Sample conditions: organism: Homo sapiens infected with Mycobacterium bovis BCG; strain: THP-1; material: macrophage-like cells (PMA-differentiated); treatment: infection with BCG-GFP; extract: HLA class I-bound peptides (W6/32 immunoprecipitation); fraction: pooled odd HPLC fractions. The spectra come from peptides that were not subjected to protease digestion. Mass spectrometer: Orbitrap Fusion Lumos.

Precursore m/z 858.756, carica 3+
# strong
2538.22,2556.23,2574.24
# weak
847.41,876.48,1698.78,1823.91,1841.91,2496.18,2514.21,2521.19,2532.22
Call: FGPGKMDSRGEHRQDRRERPY (toss-up)
Measured neutral mass: 2573.246 Da
Assignments: 876.48: y6 | 1841.91: y14 | 1698.78: b15 | 1823.91: y14-H2O | 2574.24: p